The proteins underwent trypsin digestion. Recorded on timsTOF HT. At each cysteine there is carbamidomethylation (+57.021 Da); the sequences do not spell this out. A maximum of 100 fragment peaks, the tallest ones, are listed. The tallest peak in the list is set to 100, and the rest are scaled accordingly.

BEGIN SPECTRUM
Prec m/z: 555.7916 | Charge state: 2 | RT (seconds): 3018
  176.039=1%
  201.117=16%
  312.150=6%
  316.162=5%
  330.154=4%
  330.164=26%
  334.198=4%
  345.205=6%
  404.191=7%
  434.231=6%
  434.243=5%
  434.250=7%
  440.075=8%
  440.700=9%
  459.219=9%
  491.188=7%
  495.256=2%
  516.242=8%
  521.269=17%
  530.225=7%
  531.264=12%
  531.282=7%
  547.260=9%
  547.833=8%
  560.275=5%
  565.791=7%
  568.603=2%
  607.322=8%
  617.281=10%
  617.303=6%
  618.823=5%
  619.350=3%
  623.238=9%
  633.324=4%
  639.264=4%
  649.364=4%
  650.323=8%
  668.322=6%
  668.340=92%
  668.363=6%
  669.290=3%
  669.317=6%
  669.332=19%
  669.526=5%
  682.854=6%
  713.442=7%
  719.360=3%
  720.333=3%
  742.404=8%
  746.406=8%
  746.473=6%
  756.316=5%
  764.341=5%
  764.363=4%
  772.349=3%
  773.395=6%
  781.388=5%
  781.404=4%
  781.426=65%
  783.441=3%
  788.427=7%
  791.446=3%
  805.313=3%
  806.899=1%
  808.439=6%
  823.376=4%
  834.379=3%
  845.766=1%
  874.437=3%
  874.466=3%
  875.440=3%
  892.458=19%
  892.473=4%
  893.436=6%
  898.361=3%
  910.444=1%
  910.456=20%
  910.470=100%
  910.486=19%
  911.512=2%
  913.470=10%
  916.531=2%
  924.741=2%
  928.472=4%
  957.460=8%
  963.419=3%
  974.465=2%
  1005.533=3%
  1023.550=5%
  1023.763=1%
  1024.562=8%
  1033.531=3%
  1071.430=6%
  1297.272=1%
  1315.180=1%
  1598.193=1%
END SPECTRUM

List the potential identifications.
1. SIEIFSTWK 0.99

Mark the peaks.
mz,ion
910.470,y7
668.340,y5
781.426,y6
330.164,b3
892.458,y7-18
521.269,y4
650.323,y5-18
312.150,b3-18
893.436,y7-17
434.243,y3
1023.550,y8
316.162,y2-17
1005.533,y8-18

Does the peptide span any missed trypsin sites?
Count: 0.

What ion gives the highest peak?
The ion y7 accounts for m/z 910.470: the last 7 residues (EIFSTWK), charge 1+.

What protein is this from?
D-amino acid dehydrogenase (NEF87_004804, A0ABY6HYB0), residues 66 to 74.